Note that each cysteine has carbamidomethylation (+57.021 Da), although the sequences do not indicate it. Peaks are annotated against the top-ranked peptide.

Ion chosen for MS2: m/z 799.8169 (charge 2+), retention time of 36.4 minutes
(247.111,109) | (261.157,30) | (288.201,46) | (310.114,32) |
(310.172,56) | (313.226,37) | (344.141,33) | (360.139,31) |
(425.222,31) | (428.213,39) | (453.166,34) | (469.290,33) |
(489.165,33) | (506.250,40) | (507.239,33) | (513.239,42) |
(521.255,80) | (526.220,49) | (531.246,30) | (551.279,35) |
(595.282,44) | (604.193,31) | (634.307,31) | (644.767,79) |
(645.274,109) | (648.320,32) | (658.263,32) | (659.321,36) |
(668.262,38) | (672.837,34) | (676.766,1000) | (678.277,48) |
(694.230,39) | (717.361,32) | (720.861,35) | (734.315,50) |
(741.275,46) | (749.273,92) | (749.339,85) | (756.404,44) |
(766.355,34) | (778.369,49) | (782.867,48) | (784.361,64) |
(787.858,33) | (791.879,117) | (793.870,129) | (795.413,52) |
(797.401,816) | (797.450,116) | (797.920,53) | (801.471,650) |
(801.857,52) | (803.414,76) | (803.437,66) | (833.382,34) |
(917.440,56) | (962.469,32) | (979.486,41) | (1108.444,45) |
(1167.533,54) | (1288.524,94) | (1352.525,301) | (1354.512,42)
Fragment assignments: b2 at 247.111, internal-PM(ox)DE at 489.165, internal-PM(ox)DED at 604.193, y11-CH4SO++ at 644.767, y11-CH4SO++ iso1 at 645.274, y11++ at 676.766, y12-H2O++ at 741.275, y6 at 749.339, y9 at 1108.444, y11-CH4SO at 1288.524, y11 at 1352.525
Call: VM(ox)PM(ox)DEDGWEMAR, probability 0.90
Mods: oxidation on M2 and oxidation on M4 | Cleavages seen: 3 of 12 | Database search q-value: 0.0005

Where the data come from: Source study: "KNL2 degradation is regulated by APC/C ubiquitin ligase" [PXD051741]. The analysed material came from Arabidopsis thaliana. Sample conditions: extract: IgG bead affinity purification, in-gel tryptic digest. The digest was prepared with trypsin. Instrument = maXis.